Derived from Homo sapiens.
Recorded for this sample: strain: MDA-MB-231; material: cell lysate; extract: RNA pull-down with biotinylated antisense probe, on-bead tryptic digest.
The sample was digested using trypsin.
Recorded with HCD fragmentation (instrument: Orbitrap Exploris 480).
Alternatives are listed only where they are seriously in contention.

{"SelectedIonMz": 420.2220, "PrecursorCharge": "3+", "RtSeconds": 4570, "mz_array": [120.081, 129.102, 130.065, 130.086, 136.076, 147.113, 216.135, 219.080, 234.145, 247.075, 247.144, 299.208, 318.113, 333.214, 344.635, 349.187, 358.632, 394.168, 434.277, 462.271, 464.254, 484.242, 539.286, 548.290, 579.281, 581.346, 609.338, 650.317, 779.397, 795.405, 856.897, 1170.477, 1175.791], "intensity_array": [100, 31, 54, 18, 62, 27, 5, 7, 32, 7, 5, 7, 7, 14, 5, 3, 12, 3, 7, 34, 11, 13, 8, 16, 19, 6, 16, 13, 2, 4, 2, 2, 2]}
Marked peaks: immonium F = 120.081, y1-H2O = 129.102, y1-NH3 = 130.086, immonium Y = 136.076, y1 = 147.113, y2-H2O = 216.135, internal DM-CO = 219.080, y2 = 234.145, internal DM = 247.075, b3 = 299.208, internal ADM = 318.113, y3 = 333.214, a4 = 434.277, b4 = 462.271, y4 = 464.254, y5 = 579.281, a5 = 581.346, b5 = 609.338, y6 = 650.317, b7 = 795.405
Candidate sequences:
  KGIYFADMVSK - confident, 99%
Modified residues: none
Molecular formula: C58H91N13O16S
Theoretical neutral mass: 1257.6427 Da
Precursor error: +1.1 ppm
Intensity explained: 77%
Backbone bonds with an ion: 8 of 10
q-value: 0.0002